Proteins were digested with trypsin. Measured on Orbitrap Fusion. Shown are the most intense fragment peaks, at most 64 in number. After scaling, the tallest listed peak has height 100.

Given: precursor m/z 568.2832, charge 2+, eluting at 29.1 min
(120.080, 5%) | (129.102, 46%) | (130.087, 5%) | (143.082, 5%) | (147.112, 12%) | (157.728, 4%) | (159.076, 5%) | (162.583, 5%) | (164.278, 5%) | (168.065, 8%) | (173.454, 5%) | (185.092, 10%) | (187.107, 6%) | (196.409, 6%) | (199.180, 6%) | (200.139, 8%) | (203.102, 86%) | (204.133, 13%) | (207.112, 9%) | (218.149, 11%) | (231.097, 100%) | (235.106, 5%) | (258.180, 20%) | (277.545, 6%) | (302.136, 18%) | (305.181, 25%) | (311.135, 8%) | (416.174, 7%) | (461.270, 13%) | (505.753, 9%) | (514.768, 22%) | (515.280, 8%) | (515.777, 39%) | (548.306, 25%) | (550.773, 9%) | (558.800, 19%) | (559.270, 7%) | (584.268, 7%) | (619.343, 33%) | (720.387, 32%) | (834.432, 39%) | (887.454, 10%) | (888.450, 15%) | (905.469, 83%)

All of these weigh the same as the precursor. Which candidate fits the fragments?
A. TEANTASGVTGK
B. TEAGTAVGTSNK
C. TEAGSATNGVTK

A - TEANTASGVTGK.

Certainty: 99%
Peak assignments: 129.102 [y1-H2O], 130.087 [y1-NH3], 147.112 [y1], 159.076 [AS internal], 187.107 [y2-NH3], 203.102 [a2], 204.133 [y2], 231.097 [b2], 302.136 [b3], 305.181 [y3], 416.174 [b4], 461.270 [y5], 548.306 [y6], 559.270 [precursor-H2O++], 619.343 [y7], 720.387 [y8], 834.432 [y9], 887.454 [y10-H2O], 888.450 [y10-NH3], 905.469 [y10]